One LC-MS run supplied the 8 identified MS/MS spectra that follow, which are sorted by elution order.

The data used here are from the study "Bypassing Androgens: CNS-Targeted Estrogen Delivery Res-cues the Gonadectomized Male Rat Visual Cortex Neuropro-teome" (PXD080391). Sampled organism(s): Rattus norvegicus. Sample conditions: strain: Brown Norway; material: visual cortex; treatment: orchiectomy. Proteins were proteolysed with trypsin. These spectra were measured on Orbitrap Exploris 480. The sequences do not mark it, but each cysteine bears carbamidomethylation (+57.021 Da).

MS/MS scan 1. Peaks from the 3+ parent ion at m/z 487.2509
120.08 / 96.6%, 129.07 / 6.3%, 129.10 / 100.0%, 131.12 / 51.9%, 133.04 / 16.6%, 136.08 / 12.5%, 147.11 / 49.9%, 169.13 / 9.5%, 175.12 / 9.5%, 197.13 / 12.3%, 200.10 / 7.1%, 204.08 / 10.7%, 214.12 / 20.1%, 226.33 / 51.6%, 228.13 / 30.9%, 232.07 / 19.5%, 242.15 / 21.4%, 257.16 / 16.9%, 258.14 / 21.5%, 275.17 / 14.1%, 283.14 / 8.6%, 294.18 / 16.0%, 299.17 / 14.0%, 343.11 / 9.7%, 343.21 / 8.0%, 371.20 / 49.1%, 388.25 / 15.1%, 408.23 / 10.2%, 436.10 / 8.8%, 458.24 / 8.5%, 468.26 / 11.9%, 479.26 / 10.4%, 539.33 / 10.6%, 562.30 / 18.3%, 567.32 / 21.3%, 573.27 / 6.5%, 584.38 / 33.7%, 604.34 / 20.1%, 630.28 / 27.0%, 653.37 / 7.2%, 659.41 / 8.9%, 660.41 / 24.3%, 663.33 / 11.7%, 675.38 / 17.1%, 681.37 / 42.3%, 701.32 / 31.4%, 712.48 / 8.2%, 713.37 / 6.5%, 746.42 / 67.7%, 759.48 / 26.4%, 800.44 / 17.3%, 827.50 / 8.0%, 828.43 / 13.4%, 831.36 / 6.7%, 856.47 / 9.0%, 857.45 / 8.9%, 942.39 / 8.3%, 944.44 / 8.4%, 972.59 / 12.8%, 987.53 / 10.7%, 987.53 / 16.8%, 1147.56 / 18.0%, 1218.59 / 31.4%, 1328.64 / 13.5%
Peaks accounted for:
147.11 → y1 +K
275.17 → y2 +Q
388.25 → y3 +L
584.38 → y5 +PV
712.48 → y6 +K
827.50 → y7 +D
987.53 → y8 +C
1147.56 → y9 +C
1218.59 → y10 +A
242.15 → b2 +LQ
129.10 → y1-H2O
257.16 → y2-H2O
258.14 → y2-NH3
1328.64 → y11-H2O
133.04 → immonium C(cam)
Rank 1: LQACCDKPVLQK, very high
Molecular formula: C61H106N18O19S2
Monoisotopic mass: 1458.7323 Da
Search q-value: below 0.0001
Observed mass: 1458.731 Da
Order not fixed by the main ion series: L1-Q2, P8-V9
Probable second peptide in the scan: VQAINVSSR (2+), giving y1 175.12, b2 228.13, b3 299.17, y5 562.30, y6 675.38, y7 746.42

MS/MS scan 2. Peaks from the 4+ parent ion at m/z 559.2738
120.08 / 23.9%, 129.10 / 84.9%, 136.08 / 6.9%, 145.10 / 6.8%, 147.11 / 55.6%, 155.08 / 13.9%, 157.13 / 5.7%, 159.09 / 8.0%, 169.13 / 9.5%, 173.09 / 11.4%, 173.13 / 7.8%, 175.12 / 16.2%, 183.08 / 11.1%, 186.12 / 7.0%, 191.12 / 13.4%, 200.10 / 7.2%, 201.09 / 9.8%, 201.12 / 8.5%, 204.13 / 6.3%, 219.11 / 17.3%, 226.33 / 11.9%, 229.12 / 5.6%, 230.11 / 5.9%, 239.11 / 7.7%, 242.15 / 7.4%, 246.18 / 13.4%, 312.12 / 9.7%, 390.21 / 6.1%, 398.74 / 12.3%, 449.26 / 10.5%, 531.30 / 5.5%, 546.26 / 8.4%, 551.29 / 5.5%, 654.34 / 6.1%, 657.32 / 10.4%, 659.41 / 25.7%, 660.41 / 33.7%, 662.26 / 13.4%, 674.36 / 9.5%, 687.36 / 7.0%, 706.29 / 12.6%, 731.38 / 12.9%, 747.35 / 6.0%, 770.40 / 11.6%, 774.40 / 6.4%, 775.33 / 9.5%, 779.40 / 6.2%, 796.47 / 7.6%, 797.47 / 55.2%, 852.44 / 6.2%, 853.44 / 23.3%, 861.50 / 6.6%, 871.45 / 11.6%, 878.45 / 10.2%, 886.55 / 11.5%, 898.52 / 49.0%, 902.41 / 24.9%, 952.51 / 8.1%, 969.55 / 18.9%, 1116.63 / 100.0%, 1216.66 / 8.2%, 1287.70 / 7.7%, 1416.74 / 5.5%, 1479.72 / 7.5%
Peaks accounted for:
147.11 → y1 +K
886.55 → y8
1216.66 → y11 +NSE
1287.70 → y12 +A
1416.74 → y13 +E
853.44 → y16 2+ +AAM(+15.99)
201.09 → b2 +EA
129.10 → y1-H2O
183.08 → b2-H2O
312.12 → b3-H2O
173.09 → a2
Rank 1: EAEAQAAM(+15.99)EANSEGSLTRPKK, high
Molecular formula: C90H152N28O36S
Monoisotopic mass: 2233.0645 Da
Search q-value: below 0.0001
Observed mass: 2233.066 Da
Order not fixed by the main ion series: E1-A2, E3-Q5, A6-M8, N11-E13, G14-K20

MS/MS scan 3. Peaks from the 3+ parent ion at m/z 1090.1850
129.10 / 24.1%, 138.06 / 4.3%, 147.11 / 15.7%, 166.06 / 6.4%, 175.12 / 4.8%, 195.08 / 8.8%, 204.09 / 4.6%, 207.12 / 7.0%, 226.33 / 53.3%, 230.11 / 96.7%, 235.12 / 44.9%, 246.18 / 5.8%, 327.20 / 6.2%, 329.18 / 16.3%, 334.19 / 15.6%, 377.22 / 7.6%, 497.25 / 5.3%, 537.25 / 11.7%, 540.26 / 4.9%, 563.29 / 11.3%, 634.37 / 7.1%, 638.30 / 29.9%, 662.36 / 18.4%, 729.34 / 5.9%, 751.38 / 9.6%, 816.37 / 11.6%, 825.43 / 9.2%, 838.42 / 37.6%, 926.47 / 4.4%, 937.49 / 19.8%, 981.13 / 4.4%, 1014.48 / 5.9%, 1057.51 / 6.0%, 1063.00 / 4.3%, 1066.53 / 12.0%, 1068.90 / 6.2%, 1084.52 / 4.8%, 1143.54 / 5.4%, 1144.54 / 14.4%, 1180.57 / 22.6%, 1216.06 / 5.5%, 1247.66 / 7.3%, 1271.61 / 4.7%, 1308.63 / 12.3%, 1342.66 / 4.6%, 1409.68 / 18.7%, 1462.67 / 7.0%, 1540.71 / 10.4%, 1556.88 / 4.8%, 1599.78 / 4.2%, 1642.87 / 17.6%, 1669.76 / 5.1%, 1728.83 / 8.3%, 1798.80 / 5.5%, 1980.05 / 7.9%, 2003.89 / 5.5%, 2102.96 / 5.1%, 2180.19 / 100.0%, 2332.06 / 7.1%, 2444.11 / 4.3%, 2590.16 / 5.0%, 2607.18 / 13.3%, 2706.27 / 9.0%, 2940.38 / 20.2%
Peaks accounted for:
147.11 → y1 +K
246.18 → y2 +V
377.22 → y3 +M
537.25 → y4 +C
638.30 → y5 +T
751.38 → y6 +I
838.42 → y7 +S
937.49 → y8 +V
1066.53 → y9 +E
1180.57 → y10 +N
1308.63 → y11 +Q
1409.68 → y12 +T
1540.71 → y13 +M
1669.76 → y14 +E
1798.80 → y15 +E
1014.48 → y17 2+ +TK
1063.00 → y18 2+ +P
2444.11 → y21 +TMS
2607.18 → y22 +Y
2706.27 → y23 +V
2940.38 → y25 +PH
230.11 → b2 +TQ
329.18 → b3 +V
563.29 → b5 +PH
662.36 → b6 +V
825.43 → b7 +Y
926.47 → b8 +T
1057.51 → b9 +M
1144.54 → b10 +S
1342.66 → b12 +PT
1599.78 → b14 +KE
1728.83 → b15 +E
2332.06 → b20
1216.06 → b21 2+ +V
129.10 → y1-H2O
2590.16 → y22-NH3
634.37 → a6
1084.52 → parent-NH3 3+
207.12 → int(PH-CO)
235.12 → int(PH)
327.20 → int(PTK)
334.19 → int(VPH)
497.25 → int(PHVY)
729.34 → int(PHVYTM)
Rank 1: TQVPHVYTMSPTKEEMTQNEVSITCMVK, very high
Molecular formula: C138H226N36O47S4
Monoisotopic mass: 3267.5284 Da
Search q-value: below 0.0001
Observed mass: 3267.533 Da
Order not fixed by the main ion series: T1-Q2, P4-H5

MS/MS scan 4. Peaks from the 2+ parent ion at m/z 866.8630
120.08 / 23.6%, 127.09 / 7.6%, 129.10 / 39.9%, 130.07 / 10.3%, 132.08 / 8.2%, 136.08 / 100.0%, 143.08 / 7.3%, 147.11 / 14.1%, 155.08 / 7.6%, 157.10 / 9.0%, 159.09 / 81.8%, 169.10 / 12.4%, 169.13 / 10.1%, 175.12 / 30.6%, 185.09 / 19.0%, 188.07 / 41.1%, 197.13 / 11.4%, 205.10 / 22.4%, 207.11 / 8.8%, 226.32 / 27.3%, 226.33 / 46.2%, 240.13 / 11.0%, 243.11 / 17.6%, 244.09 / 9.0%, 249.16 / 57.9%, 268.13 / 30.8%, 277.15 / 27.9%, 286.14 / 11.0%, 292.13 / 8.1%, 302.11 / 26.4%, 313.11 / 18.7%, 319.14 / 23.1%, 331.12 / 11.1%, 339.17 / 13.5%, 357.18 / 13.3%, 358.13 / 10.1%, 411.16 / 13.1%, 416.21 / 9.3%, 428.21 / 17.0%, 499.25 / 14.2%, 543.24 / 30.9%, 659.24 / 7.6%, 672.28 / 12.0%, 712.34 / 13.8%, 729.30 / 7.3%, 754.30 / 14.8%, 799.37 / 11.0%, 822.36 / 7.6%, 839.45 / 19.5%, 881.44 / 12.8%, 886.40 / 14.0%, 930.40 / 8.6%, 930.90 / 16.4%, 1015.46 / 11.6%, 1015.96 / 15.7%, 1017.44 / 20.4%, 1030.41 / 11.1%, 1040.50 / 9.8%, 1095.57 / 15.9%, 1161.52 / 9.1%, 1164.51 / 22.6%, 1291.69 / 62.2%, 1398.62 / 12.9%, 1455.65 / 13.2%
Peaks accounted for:
205.10 → y1 +W
319.14 → y2 +N
143.08 → b2 +AA
240.13 → b3 +P
428.21 → b5 +ST
499.25 → b6 +A
302.11 → y2-NH3
659.24 → y5-NH3
1030.41 → y8-H2O
159.09 → immonium W
Rank 1: AAPSTAADEGWDNQNW, high
Molecular formula: C74H101N21O28
Monoisotopic mass: 1731.7125 Da
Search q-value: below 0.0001
Observed mass: 1731.711 Da
Order not fixed by the main ion series: S4-T5, A7-Q14

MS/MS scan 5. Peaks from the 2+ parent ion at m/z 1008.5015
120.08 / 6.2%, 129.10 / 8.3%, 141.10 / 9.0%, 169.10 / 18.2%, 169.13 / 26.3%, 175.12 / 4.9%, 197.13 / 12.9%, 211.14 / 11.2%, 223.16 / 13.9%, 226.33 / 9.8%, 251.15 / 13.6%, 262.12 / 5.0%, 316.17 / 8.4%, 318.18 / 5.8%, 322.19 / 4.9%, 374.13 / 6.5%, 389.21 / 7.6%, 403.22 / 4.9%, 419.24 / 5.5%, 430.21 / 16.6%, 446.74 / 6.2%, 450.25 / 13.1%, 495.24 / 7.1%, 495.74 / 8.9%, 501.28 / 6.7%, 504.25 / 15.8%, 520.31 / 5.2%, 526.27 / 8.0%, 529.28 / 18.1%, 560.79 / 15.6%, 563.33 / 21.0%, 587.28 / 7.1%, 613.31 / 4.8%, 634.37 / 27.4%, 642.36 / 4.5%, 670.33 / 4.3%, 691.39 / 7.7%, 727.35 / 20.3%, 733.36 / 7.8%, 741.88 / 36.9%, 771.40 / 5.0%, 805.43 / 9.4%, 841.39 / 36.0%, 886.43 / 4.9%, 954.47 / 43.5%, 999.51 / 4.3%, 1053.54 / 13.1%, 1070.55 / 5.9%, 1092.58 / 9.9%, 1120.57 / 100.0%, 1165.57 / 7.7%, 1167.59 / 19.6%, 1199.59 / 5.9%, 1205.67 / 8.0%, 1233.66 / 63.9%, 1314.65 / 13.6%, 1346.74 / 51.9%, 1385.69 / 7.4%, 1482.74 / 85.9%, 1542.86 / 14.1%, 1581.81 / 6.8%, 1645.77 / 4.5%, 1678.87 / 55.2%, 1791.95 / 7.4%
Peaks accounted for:
175.12 → y1 +R
587.28 → y5
771.40 → y7 +AL
886.43 → y8 +D
999.51 → y9 +L
1070.55 → y10 +A
1199.59 → y11 +E
1645.77 → y15
129.10 → a2
Rank 1: GVLTGPEYEALDALPDAER, high
Molecular formula: C88H138N22O32
Monoisotopic mass: 2014.9848 Da
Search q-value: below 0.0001
Observed mass: 2014.988 Da
Order not fixed by the main ion series: G1-T4, G5-Y8, A13-L14, P15-E18
Probable second peptide in the scan: HIAQLAGNSDLILPVPAFNVINGGSHAGNK (3+), giving b2 251.15, y3 318.18, b3 322.19, y4 389.21, b4 450.25, y5 526.27, b5 563.33, y6 613.31, b6 634.37, y7 670.33, b7 691.39, y8 727.35, b8 805.43, y9 841.39, y10 954.47, y11 1053.54, b11 1120.57, y12 1167.59, b12 1233.66, y13 1314.65, b13 1346.74, y14 1385.69, y15 1482.74, b15 1542.86, y16 1581.81, y17 1678.87, y18 1791.95

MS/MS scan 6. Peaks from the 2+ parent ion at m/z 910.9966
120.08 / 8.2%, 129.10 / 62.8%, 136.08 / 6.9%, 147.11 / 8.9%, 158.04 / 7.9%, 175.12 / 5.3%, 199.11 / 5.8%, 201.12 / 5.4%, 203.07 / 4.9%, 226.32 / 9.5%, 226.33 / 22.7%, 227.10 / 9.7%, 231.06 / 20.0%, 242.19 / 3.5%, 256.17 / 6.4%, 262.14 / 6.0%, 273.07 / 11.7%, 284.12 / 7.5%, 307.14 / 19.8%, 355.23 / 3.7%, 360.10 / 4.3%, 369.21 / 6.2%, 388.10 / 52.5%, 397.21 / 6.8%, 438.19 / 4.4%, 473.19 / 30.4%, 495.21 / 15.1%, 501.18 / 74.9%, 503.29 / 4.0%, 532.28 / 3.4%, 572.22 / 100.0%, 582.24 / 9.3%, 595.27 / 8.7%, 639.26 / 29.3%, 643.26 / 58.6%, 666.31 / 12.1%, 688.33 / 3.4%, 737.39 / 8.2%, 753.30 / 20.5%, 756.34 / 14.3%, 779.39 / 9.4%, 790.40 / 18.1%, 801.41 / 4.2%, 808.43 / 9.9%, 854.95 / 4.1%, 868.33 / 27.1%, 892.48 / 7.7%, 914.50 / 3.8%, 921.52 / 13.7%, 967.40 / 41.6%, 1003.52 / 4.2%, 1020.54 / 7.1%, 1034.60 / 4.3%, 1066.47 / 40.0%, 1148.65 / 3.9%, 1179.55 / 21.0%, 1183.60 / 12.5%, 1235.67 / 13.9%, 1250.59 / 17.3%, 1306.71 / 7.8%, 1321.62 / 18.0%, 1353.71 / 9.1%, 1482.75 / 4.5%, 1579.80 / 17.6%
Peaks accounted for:
147.11 → y1 +K
262.14 → y2 +D
595.27 → y5 +GFE
666.31 → y6 +A
779.39 → y7 +L
892.48 → y8 +L
1020.54 → y9 +Q
1183.60 → y10 +Y
1353.71 → y12 +GL
1482.75 → y13 +E
1579.80 → y14 +P
790.40 → y14 2+
242.19 → b2 +LK
129.10 → y1-H2O
120.08 → immonium F
136.08 → immonium Y
Rank 1: LKPEGLYQLLAGFEDK, high
Molecular formula: C85H133N19O25
Monoisotopic mass: 1819.9720 Da
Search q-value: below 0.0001
Observed mass: 1819.979 Da
Order not fixed by the main ion series: L1-K2, G5-L6, G12-E14
Probable second peptide in the scan: GDTDQASNILASFGLSAR (2+), giving y1 175.12, y5 503.29, y7 737.39, y8 808.43, y9 921.52, y10 1034.60, y12 1235.67, y13 1306.71

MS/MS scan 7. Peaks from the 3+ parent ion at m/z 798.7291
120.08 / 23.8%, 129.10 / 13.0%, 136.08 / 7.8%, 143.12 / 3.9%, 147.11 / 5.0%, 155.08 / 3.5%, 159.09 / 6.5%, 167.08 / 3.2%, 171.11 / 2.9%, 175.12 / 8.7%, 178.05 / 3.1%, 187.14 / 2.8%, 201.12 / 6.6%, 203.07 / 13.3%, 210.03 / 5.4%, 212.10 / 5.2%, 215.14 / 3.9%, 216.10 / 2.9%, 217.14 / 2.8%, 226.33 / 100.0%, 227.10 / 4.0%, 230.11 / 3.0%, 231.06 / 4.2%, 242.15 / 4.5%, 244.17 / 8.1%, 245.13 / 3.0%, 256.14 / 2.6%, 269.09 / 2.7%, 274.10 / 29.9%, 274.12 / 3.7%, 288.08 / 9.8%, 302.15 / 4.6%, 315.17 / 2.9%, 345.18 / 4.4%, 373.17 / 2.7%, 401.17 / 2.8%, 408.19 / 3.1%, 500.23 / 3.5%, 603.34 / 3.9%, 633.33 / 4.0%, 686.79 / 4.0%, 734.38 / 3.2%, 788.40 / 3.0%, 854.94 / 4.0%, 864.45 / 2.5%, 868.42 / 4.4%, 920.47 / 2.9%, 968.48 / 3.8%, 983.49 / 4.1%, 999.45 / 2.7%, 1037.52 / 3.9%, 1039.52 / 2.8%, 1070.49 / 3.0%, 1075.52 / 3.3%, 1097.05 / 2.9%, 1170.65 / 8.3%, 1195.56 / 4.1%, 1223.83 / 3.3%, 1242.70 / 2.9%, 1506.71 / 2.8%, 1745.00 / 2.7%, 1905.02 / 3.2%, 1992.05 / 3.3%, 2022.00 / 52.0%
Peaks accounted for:
175.12 → y1 +R
633.33 → y5
968.48 → y8 +STF
1039.52 → y9 +A
854.94 → y14 2+
2022.00 → y17 +PSE
203.07 → b2 +SD
274.10 → b3 +A
373.17 → b4 +V
345.18 → a4
120.08 → immonium F
159.09 → immonium W
Rank 1: SDAVPSEVRDWLASTFTQQTR, high
Molecular formula: C103H160N30O36
Monoisotopic mass: 2393.1612 Da
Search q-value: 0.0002
Observed mass: 2393.165 Da
Order not fixed by the main ion series: S1-D2, P5-E7, V8-L12, S14-F16, T17-T20

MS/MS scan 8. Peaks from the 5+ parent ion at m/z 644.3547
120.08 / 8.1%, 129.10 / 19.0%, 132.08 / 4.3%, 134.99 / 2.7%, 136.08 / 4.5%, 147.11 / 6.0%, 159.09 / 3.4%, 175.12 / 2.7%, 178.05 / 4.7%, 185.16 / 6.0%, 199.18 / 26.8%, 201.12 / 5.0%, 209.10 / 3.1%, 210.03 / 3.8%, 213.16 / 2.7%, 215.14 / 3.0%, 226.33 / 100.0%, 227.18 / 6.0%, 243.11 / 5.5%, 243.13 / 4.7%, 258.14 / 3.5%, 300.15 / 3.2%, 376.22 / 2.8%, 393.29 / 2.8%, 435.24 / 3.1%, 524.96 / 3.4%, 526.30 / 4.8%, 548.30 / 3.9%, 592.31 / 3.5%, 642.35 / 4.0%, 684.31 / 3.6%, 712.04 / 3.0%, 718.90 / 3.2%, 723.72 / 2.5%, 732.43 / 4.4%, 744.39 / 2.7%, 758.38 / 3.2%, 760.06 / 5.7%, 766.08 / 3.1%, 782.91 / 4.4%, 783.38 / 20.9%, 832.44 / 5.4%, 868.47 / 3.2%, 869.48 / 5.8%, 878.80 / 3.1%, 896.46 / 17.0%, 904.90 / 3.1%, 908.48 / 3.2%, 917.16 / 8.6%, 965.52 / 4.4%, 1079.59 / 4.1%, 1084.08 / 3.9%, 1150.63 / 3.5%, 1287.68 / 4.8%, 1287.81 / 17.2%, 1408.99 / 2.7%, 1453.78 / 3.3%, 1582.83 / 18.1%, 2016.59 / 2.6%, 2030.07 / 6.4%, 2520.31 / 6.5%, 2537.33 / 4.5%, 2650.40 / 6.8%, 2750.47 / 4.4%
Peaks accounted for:
147.11 → y1 +K
908.48 → y16 2+
2030.07 → y18 +TL
1084.08 → y19 2+ +H
2537.33 → y22 +ELQ
2650.40 → y23 +L
917.16 → y24 3+ +V
227.18 → b2 +LI
129.10 → y1-H2O
642.35 → y11-NH3 2+
2520.31 → y22-NH3
199.18 → a2
Rank 1: LINQVLELQHTLEDLSARVDAVKEENLK, high
Molecular formula: C140H237N39O47
Monoisotopic mass: 3216.7354 Da
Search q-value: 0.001
Observed mass: 3216.737 Da
Order not fixed by the main ion series: N3-Q4, E7-Q9, T11-L12, E13-L27